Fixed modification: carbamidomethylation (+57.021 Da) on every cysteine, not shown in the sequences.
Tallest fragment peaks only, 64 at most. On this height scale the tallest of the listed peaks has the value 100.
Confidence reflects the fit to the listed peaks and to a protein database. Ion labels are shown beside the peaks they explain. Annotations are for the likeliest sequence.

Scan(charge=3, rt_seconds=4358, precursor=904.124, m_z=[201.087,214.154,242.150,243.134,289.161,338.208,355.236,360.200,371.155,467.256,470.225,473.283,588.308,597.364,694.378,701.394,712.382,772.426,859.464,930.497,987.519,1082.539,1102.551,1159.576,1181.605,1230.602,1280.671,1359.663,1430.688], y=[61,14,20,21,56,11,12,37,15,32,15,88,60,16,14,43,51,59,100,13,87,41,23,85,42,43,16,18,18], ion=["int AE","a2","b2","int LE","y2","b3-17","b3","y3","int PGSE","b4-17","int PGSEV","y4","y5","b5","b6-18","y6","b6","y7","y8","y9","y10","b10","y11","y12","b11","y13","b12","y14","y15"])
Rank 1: QLLELDPGSEVVAEAGDGASAIDLANR
Match probability: 0.99
Modifications: none
Theoretical neutral mass: 2709.3457 Da
Matched intensity: 100%
Bond coverage: 20 of 26
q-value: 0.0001
Protein match: Nitrate/nitrite response regulator protein NarP (narP, P31802)
Position in protein: 24-50
Species: Escherichia coli
Observed mass: 2709.350 Da
Stretches of unproven order: Q1-L2, E4-L5, P7-E10, N26-R27

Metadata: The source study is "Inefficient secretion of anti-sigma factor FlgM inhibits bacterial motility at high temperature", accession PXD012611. The sample was sourced from Escherichia coli. Recorded for this sample: run type: fraction series; material: cells; pool: peptides of all growth temperatures (37°C and 42°C); extract: high pH reversed-phase peptide fraction. Digestion protease: trypsin. MS/MS acquired on Q Exactive.